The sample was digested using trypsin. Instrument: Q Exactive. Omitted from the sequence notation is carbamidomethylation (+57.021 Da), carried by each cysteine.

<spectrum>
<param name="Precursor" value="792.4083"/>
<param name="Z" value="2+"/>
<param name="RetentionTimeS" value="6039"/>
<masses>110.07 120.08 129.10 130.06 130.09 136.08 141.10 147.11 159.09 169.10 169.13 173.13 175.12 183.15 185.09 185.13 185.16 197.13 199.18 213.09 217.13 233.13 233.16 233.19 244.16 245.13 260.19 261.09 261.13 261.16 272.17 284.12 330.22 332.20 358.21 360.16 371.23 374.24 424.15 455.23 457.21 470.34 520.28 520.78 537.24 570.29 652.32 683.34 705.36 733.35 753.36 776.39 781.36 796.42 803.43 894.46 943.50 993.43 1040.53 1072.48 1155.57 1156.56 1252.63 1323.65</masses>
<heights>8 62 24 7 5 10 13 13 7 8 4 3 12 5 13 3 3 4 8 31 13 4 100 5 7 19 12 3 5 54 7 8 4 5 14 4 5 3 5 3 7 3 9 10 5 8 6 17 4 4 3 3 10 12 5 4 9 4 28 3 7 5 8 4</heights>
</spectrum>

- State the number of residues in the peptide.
  Residue count: 13.

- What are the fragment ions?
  {"147.11": "y1 +K", "260.19": "y2 +I", "520.28": "y4 +ME", "683.34": "y5 +Y", "796.42": "y6 +I", "943.50": "y7 +F", "1040.53": "y8 +P", "520.78": "y8^2", "1155.57": "y9 +D", "1252.63": "y10 +P", "1323.65": "y11 +A", "261.16": "b2 +FI", "332.20": "b3 +A", "129.10": "y1-H2O", "130.09": "y1-NH3", "371.23": "y3-H2O", "233.16": "a2", "141.10": "int(AP-CO)", "169.10": "int(AP)", "185.09": "int(PD-CO)", "185.13": "int(IA)", "213.09": "int(PD)", "217.13": "int(PF-CO)", "245.13": "int(PF)", "261.09": "int(ME)", "284.12": "int(APD)", "358.21": "int(PFI)", "360.16": "int(DPF)", "424.15": "int(YME)", "457.21": "int(PDPF)", "537.24": "int(IYME)", "570.29": "int(PDPFI)", "652.32": "int(PFIYM)", "733.35": "int(PDPFIY)", "781.36": "int(PFIYME)", "120.08": "immonium F", "136.08": "immonium Y"}

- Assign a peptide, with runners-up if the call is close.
  FIAPDPFIYMEIK
Est. probability: 0.99

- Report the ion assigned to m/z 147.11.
  The peak at m/z 147.11 comes from y1, that is, the last residue (K), charge 1+.

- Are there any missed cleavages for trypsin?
  No.

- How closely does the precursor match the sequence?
  Error in ppm: -5.4 (calculated m/z 792.4125).